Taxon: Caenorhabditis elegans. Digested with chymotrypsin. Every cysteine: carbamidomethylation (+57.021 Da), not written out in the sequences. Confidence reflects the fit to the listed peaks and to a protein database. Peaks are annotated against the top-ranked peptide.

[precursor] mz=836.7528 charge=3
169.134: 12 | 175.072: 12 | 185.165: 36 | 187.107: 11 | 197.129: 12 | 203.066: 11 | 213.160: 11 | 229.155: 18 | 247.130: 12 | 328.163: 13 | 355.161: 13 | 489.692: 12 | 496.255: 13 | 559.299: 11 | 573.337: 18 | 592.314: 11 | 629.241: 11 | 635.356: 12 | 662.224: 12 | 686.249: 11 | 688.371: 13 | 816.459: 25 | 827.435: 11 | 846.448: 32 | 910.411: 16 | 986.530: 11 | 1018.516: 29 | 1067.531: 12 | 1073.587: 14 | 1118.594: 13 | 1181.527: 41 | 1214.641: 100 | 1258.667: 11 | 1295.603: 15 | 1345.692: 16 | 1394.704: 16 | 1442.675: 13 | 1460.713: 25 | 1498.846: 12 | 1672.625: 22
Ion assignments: y2 +DL 247.130, y5 +VAR 573.337, y6 +D 688.371, y7 +K 816.459, y9 +SD 1018.516, y10^2+ +V 559.299, y11 +P 1214.641, b2 +VL 213.160, b6 635.356, b8 +CD 910.411, b11 +VDG 1181.527, a2 185.165, int(PV-CO) 169.134, int(SD-CO) 175.072, int(VS) 187.107, int(PV) 197.129, int(SD) 203.066
Likeliest peptide: VLGDHLCDVDGIPVSDKDVARDL (99%)
Mass error: +1.6 ppm | Share of listed intensity explained: 53% | Bond coverage: 11 of 22 | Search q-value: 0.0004 | Residues whose order the peaks leave open: V1-L2, G3-L6, C7-D8, V9-G11, S15-D16, V19-R21, D22-L23